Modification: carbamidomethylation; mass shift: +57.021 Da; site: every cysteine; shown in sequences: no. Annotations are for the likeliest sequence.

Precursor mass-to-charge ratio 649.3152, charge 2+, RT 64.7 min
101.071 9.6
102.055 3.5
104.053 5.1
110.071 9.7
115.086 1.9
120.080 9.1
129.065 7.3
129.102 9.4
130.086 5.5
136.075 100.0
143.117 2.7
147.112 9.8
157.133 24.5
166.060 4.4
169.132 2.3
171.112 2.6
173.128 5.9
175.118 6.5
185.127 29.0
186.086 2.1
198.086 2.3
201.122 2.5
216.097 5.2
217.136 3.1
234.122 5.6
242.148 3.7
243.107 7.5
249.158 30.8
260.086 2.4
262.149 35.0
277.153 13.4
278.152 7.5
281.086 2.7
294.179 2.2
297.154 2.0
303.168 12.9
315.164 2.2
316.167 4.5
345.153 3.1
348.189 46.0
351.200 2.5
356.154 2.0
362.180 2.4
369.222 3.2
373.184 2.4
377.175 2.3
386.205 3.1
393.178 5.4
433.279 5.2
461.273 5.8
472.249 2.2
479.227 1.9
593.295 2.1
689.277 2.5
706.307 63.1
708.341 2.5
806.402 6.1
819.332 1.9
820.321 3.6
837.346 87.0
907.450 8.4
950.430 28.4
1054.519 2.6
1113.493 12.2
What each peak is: 104.053 is Imm-M | 136.075 is Imm-Y | 157.133 is a2 | 175.118 is y1 | 185.127 is b2 | 198.086 is NT-H2O internal | 216.097 is NT internal | 249.158 is LY-CO internal | 262.149 is y2 | 277.153 is LY internal | 348.189 is b3 | 377.175 is y3 | 433.279 is a4 | 461.273 is b4 | 689.277 is y7-NH3 | 706.307 is y7 | 819.332 is y8-H2O | 820.321 is y8-NH3 | 837.346 is y8 | 950.430 is y9 | 1113.493 is y10
Rank 1: ALYIMGGNTDSR
Est. probability: 0.99
Elemental formula: C54H88N16O19S; Calculated mass: 1296.6132 Da; Error: +2.0 ppm; Share of listed intensity explained: 72%; Backbone bonds with an ion: 7 of 11; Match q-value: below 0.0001; From protein: Inosine-uridine preferring nucleoside hydrolase-like (LOC115576895, A0A671UFH4); Order taken from the database: A1-L2, G6-T9

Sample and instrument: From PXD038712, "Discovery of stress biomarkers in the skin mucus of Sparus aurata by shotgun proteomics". Sample from Sparus aurata. Conditions of this sample: material: skin mucus; treatment: hypoxia. Digest: trypsin. Instrument of acquisition: Q Exactive.